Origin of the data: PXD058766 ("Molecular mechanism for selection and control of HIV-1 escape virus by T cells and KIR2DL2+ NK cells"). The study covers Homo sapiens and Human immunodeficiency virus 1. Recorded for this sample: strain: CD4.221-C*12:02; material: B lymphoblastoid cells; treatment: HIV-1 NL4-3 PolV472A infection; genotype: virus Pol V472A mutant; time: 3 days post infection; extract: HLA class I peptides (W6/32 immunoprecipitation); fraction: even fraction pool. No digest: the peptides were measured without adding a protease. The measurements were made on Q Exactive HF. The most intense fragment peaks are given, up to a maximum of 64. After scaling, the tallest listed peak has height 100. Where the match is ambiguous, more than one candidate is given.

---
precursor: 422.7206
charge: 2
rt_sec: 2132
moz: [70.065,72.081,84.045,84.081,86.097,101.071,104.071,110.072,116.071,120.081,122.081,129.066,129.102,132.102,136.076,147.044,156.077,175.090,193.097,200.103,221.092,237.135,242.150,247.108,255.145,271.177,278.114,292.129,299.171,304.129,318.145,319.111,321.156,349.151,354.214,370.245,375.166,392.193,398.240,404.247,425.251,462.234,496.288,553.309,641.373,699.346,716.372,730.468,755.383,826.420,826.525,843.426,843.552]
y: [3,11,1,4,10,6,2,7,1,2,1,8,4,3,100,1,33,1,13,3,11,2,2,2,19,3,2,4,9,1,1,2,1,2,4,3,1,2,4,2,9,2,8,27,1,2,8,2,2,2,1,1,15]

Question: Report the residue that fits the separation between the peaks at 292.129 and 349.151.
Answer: Delta = 57.022; match: glycine (G) (residue mass 57.021).

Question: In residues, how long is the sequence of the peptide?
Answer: It contains 9 residues.

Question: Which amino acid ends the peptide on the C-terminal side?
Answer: Histidine, i.e. H.

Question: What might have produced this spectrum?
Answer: AGYGAAVVH
Assignment confidence: 0.99

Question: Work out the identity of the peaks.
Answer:
72.081  imm. V
101.071  a2
110.072  imm. H
129.066  b2
136.076  imm. Y
156.077  y1
193.097  internal GY-CO
200.103  internal GAA
221.092  internal GY
237.135  y2-H2O
242.150  internal AAV
255.145  y2
278.114  internal GYG
292.129  b3
299.171  internal GAAV
321.156  a4
349.151  b4
354.214  y3
425.251  y4
496.288  y5
553.309  y6
716.372  y7

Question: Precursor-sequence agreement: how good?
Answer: With a calculated m/z of 422.7192, the error comes to +3.2 ppm.

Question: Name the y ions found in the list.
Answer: y1, y2, y3, y4, y5, y6 and y7.

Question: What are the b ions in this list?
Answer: b2, b3 and b4.